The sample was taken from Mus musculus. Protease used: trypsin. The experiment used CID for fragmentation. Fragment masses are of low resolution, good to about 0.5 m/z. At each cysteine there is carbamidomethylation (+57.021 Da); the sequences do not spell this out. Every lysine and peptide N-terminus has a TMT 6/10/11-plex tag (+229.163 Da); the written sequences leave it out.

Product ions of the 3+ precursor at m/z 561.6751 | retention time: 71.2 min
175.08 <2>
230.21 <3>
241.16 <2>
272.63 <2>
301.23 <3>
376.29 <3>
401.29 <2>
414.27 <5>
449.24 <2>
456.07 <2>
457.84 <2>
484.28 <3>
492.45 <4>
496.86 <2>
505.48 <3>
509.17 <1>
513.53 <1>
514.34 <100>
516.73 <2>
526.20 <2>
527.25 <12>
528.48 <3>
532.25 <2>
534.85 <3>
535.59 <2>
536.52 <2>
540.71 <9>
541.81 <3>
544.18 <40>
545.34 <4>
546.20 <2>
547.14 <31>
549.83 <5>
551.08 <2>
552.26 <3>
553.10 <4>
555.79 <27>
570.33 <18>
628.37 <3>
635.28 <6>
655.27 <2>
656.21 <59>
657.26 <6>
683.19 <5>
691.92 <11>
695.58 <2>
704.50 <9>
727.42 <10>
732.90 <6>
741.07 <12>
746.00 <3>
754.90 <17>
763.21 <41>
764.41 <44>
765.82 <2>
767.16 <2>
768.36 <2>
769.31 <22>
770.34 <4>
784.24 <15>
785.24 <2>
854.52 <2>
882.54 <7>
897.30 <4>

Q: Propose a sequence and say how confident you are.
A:
- ALLELLTRPGNTR	99%

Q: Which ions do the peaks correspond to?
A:
514.34,y9^2
656.21,b4
544.18,y5
555.79,precursor-H2O^3
769.31,b5
754.90,b12^2
784.24,y7-NH3
527.25,b3
691.92,y12^2
704.50,b11^2
882.54,b6
657.26,b4 isotope
635.28,y11^2
414.27,b2
545.34,y5 isotope
770.34,b5 isotope
492.45,b7^2
301.23,b1
401.29,y7^2
785.24,y7-NH3 isotope
457.84,y8^2

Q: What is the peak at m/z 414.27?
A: You are looking at b2 at m/z 414.27, which corresponds to the first 2 residues (AL), charge 1+.